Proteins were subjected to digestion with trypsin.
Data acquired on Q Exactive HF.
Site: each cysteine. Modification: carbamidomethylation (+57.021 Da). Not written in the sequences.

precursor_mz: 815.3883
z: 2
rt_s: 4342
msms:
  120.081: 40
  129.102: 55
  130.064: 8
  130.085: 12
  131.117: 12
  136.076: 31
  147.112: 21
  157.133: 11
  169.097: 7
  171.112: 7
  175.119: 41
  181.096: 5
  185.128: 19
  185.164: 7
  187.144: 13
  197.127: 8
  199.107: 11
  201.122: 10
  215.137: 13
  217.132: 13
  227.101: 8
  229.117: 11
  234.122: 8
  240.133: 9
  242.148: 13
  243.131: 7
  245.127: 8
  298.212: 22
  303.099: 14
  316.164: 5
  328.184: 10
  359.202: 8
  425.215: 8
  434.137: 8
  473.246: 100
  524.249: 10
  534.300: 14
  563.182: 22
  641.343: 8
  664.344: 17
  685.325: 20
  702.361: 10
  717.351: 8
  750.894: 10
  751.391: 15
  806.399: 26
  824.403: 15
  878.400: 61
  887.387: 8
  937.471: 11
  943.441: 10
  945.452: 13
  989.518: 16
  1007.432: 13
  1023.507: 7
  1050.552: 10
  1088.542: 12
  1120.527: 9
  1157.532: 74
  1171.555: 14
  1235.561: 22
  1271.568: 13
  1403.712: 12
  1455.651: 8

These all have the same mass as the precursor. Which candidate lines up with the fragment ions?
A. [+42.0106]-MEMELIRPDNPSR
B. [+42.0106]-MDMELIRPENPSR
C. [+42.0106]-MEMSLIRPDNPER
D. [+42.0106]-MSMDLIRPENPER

A. Matched b and y ions by option: 13 for A, 6 for B, 5 for C and 2 for D.

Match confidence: near certain, 99%
Peaks accounted for:
  175.12 y1
  245.13 y2-17
  303.10 b2
  359.20 y3
  434.14 b3
  473.25 y4
  534.30 y9^2+
  563.18 b4
  664.34 y11^2+
  685.33 y6
  824.40 y7-17
  937.47 y8-17
  945.45 b7
  1050.55 y9-17
  1157.53 b9
  1271.57 b10
  1455.65 b12